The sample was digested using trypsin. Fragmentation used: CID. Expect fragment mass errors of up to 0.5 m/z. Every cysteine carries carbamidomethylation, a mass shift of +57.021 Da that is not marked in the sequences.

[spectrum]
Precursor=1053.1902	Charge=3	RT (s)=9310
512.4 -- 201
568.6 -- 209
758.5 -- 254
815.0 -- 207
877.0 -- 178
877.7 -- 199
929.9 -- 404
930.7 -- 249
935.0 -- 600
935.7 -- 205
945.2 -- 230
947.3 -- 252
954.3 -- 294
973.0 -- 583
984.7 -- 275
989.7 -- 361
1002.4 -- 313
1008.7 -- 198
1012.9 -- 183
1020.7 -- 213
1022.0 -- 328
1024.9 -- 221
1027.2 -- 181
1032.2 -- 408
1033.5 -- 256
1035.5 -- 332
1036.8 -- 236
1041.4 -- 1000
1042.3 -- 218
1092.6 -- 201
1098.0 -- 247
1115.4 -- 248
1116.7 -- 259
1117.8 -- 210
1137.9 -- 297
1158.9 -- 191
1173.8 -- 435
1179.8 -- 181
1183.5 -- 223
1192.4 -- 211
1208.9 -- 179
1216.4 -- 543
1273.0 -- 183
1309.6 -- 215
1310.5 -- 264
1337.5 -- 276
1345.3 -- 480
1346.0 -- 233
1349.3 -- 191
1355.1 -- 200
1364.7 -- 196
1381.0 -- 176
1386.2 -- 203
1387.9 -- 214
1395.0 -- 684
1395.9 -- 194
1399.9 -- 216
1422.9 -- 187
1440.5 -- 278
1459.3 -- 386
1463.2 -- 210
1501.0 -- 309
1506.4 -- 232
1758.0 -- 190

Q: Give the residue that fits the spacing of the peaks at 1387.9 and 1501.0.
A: The residue mass of leucine or isoleucine (L/I) is 113.1, which matches the gap of 113.1.

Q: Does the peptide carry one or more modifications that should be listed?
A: No, none to report.

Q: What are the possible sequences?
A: QIKVEEGQEIFVEKLDVNEGDTFTFDK, probability 99%

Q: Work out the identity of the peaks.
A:
y6	758.5
y14²⁺	815.0
y25³⁺	973.0
y17²⁺	1002.4
b18-H2O²⁺ or b9	1041.4
y10	1173.8
y21²⁺	1216.4
y23²⁺	1345.3
y12	1387.9
y24²⁺	1395.0
y13	1501.0
b26²⁺ or y26-H2O²⁺	1506.4
y15	1758.0